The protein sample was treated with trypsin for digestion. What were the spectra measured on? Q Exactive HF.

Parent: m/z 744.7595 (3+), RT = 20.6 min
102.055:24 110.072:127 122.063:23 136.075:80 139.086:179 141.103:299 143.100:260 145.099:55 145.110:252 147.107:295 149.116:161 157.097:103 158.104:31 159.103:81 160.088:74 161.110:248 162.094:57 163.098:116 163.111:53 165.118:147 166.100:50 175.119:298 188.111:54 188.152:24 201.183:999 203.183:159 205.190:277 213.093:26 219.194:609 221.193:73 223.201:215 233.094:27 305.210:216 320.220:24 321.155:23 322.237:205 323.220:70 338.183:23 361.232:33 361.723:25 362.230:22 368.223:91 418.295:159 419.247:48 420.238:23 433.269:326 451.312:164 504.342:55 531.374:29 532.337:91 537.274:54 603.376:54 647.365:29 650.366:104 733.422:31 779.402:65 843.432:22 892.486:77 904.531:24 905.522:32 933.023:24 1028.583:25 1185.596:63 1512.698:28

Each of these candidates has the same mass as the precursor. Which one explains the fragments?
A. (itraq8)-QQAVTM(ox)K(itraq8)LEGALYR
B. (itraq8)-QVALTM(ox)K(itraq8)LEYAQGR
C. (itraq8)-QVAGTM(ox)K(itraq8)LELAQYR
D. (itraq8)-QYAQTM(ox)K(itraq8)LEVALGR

Option C.

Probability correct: 99%
Ions assigned: 102.055 -> imm(E); 136.075 -> imm(Y); 175.119 -> y1; 305.210 -> tag ion; 321.155 -> y2-17; 338.183 -> y2; 433.269 -> b1; 504.342 -> a2; 532.337 -> b2; 537.274 -> y4; 603.376 -> b3; 650.366 -> y5; 779.402 -> y6; 892.486 -> y7